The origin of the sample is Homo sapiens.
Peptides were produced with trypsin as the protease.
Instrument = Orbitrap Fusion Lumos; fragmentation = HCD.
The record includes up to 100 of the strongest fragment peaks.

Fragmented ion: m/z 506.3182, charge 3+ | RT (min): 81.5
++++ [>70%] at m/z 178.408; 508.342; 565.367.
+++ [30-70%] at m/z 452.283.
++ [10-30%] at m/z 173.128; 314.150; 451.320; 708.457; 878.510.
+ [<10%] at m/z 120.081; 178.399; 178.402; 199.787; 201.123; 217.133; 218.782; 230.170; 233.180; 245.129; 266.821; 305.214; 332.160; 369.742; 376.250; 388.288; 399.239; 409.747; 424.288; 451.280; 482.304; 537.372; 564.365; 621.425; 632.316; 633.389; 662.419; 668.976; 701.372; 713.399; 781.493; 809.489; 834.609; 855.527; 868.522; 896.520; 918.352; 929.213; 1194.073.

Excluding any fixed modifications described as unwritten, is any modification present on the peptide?
Yes; a TMTpro tag on the N-terminus and a TMTpro tag on K8.

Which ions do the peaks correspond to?
* 451.320 = y(1)
* 508.342 = y(2)
* 621.425 = y(3)
* 708.457 = y(4)
* 855.527 = y(5)
* 452.283 = b(1)
* 565.367 = b(2)
* 662.419 = b(3)
* 809.489 = b(4)
* 896.520 = b(5)
* 878.510 = b(5)-H2O
* 424.288 = a(1)
* 537.372 = a(2)
* 781.493 = a(4)
* 868.522 = a(5)
* 173.128 = int(SL-CO)
* 201.123 = int(SL)
* 217.133 = int(PF-CO)
* 245.129 = int(PF)
* 314.150 = int(PFS-H2O)
* 332.160 = int(PFS)
* 120.081 = imm F
* 305.214 = intact tag

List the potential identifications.
[TMTpro]-FLPFSLGK[TMTpro]
Estimated confidence: 0.98

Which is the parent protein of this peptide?
Cytochrome P450 2S1 (CYP2S1, Q96SQ9), residues 430 to 437 (shared; other genes: 2).